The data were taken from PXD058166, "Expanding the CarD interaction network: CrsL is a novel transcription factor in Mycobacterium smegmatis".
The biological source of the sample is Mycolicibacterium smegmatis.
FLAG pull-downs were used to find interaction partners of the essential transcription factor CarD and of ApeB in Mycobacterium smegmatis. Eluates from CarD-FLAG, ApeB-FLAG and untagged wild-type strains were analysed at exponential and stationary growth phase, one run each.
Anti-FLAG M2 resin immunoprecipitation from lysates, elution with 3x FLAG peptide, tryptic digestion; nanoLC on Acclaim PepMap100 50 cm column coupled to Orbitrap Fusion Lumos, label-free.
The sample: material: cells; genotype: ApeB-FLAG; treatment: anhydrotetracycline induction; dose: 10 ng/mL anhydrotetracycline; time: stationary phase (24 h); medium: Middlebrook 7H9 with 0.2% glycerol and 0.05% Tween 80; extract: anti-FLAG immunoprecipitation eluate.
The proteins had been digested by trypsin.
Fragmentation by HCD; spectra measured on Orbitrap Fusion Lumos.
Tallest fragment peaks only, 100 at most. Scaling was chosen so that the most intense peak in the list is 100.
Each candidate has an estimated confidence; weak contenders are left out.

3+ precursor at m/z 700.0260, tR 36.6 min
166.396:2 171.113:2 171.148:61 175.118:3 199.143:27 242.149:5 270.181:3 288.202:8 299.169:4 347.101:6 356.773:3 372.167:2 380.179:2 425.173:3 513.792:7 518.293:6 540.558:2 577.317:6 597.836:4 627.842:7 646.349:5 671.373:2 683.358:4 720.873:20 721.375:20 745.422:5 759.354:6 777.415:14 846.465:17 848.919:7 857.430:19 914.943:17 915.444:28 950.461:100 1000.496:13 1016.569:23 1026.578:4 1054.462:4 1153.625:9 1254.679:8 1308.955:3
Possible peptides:
  VVADC[Carbamidomethyl]LGETHGLTVQTEIR: near certain, 99%
PTMs: carbamidomethylation on C5
Monoisotopic mass: 2097.0525 Da
Explained intensity: 87%
Backbone bonds with an ion: 14 of 18
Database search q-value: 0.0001
Source protein: Universal stress protein MSMEG_3950/MSMEI_3859 (MSMEG_3950, A0QZA1)
Location: 78-96
Organism: Mycolicibacterium smegmatis
Interpreted peaks:
175.118: y1
288.202: y2
518.293: y4
646.349: y5
745.422: y6
846.465: y7
1016.569: y9
1153.625: y10
577.317: y10^2
1254.679: y11
627.842: y11^2
720.873: y13^2
777.415: y14^2
857.430: y15^2
914.943: y16^2
950.461: y17^2
199.143: b2
270.181: b3
683.358: y12-H2O^2
848.919: y15-NH3^2
171.148: a2
171.113: int(VA)
347.101: int(ADC[Carbamidomethyl])
425.173: int(GETH)
721.375: y13^2 isotope
915.444: y16^2 isotope